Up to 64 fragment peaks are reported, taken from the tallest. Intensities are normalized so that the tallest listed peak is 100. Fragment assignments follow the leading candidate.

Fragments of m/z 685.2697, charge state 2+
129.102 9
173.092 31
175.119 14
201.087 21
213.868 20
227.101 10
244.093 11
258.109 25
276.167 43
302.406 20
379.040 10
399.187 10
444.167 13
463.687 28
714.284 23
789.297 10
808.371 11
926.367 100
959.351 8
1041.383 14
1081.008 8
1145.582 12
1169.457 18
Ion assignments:
a2+ 173.09
y1+ 175.12
b2+ 201.09
int. GAD 244.09
b3+ 258.11
y2+ 276.17
b5+ 444.17
y7++ 463.69
y5+ 714.28
y7+ 926.37
y8+ 1041.38
y10+ 1169.46
Call: AEGADPDC(+57.02)YDTR
Certainty: 99%
Next best: none close
Mods: carbamidomethylation on C8
Molecular formula: C54H80N16O24S
Precursor error: -0.3 ppm
Explained intensity: 73%
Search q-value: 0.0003
From protein: Vitamin D-binding protein (GC, P02774)
Position in protein: 76-87
Organism: Homo sapiens
Order not fixed by the main ion series: A1-E2, P6-D7, C8-D10

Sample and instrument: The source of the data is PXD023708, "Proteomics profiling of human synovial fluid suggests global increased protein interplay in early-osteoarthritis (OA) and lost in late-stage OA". Species sampled: Homo sapiens. Hyaluronidase treatment, MARS Hu7 depletion, reduction/alkylation, ethanol precipitation, trypsin digestion, 30 kDa filter and C18 cleanup, iRT spike-in; EASY-nLC 1000 nano C18 125 min gradient on Q Exactive HF-X, DIA and DDA. Recorded for this sample: material: synovial fluid; clinical group: knee osteoarthritis. Enzyme used for proteolysis: trypsin. MS2 spectra: HCD, acquired on Q Exactive HF-X.